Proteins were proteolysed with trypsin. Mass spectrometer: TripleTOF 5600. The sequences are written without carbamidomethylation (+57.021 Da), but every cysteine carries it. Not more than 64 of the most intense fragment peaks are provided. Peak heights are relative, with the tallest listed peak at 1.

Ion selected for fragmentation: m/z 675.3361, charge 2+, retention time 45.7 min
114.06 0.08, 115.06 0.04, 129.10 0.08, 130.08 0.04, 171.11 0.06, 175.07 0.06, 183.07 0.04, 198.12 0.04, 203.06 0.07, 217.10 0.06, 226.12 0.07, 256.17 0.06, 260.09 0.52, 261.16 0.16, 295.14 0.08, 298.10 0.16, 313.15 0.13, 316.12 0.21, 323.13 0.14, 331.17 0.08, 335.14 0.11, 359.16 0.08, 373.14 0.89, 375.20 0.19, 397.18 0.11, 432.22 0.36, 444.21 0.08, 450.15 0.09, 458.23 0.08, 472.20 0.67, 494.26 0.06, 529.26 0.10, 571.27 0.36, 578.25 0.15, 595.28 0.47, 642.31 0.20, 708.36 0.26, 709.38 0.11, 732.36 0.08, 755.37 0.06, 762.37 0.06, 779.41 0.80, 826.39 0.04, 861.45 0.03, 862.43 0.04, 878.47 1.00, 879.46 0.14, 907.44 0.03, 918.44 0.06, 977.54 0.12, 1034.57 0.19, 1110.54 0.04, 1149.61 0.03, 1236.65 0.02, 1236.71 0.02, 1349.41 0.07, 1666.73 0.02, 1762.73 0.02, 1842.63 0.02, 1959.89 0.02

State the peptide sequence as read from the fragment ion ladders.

Precursor neutral mass is 1348.658 Da (m/z 675.3361, charge state 2+).

y ions: C-terminus first, starting mass water plus a proton (19.018):
y2 261.16: +242.14 = a gap consistent with E + L/I, or K + N
y3 375.20: +114.04 = N
y4 432.22: +57.02 = G
y5 595.28: +163.06 = Y
y6 708.36: +113.08 = L/I
y7 779.41: +71.05 = A
y8 878.47: +99.06 = V
y9 977.54: +99.07 = V
y10 1034.57: +57.03 = G
Subtracting the last y ion from MH+: 315.09 = a stretch of undetermined residues

b ladder as read from the N-terminus, with a proton (1.007) as the base:
b? 316.12: +315.11 = a gap consistent with E + W
b? 373.14: +57.02 = G
b? 472.20: +99.06 = V
b? 571.27: +99.07 = V
b? 642.31: +71.04 = A

These steps get as far as <315.11>GVVALYGN<242.14>, leaving the gaps open. Each L may be isoleucine.

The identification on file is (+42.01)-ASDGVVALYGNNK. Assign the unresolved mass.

315.11 = (+42.01)-ASD (calculated 315.107)
242.14 = NK (calculated 242.138)
The whole peptide comes to 1348.662 Da, against 1348.658 measured.

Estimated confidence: confident
Ions assigned: int. VA at 171.11, b2-H2O at 183.07, int. SD at 203.06, int. GVV at 256.17, int. SDG at 260.09, y2 at 261.16, b3-H2O at 298.10, b3 at 316.12, int. SDGV at 359.16, b4 at 373.14, y3 at 375.20, y4 at 432.22, a5 at 444.21, b5 at 472.20, b6 at 571.27, y5-NH3 at 578.25, y5 at 595.28, b7 at 642.31, y6 at 708.36, y7-NH3 at 762.37, y7 at 779.41, y8-NH3 at 861.45, y8 at 878.47, y9 at 977.54, y10 at 1034.57